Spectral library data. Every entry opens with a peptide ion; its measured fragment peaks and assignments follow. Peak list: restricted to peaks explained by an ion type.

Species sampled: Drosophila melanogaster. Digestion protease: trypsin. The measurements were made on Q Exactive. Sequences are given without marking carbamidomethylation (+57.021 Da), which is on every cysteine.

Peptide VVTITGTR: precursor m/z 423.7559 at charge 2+
72.081,0.955 Imm-V
74.061,0.023 Imm-T
86.097,0.078 Imm-L/I
171.149,1.000 a2
173.129,0.015 internal VT-CO
175.120,0.055 y1
187.144,0.166 internal TI-CO
199.144,0.364 b2
201.123,0.035 internal VT
215.139,0.076 internal TI
259.140,0.011 y2-NH3
282.180,0.078 b3-H2O
300.192,0.071 b3
315.683,0.037 y6-H2O 2+
333.188,0.088 y3
365.216,0.081 y7-H2O 2+
414.750,0.031 parent-H2O 2+
417.210,0.057 y4-NH3
434.235,0.434 y4
547.320,0.188 y5
630.355,0.025 y6-H2O
631.338,0.021 y6-NH3
648.367,0.828 y6
747.441,0.047 y7
Match confidence: 99%

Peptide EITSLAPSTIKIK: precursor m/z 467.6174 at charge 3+
129.102,0.412 y1-H2O
147.113,0.149 y1
215.139,0.882 a2
284.161,0.320 internal ITS-H2O
302.170,0.161 internal ITS
326.171,0.169 b3-H2O
373.208,0.133 internal TSLA
388.291,0.191 y3
393.757,0.747 y7 2+
429.276,0.304 y8 2+
527.318,0.144 internal PSTIK
602.424,0.172 y5
640.405,0.143 internal PSTIKI
689.454,0.407 y6
786.508,1.000 y7
857.544,0.302 y8
Match confidence: 99%

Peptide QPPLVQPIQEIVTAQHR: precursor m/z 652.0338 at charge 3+
175.119,0.530 y1
183.149,0.994 internal PL-CO
200.139,0.358 internal VQ-CO
201.123,0.178 internal VT
208.108,0.176 b2-H2O
209.092,0.459 b2-NH3
211.143,0.575 internal PL
228.134,0.179 internal VQ
258.108,0.145 internal QE
306.144,0.142 b3-NH3
339.203,0.362 internal QPI
419.230,0.140 b4-NH3
438.272,0.156 internal PLVQ
511.276,0.330 y4
612.320,0.764 y5
645.374,0.666 b6-H2O
646.363,0.470 y11 2+
701.378,0.402 y12-H2O 2+
701.882,0.547 y12-NH3 2+
711.390,1.000 y6
824.473,0.384 y7
953.518,0.433 y8
1081.574,0.658 y9
1112.613,0.269 b10-H2O
Match confidence: 99%

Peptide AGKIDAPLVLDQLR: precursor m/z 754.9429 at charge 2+
175.119,0.096 y1
186.123,0.145 internal GK
257.160,0.231 b3
342.248,0.032 a4
352.235,0.136 b4-H2O
370.245,0.319 b4
416.260,0.125 y3
485.273,0.179 b5
528.312,0.031 a6
531.287,0.045 y4
556.310,0.295 b6
644.372,0.107 y5
690.912,0.068 y12 2+
745.939,0.053 parent-H2O 2+
953.576,1.000 y8
1024.619,0.405 y9
1139.641,0.759 y10
1252.722,0.362 y11
Match confidence: 99%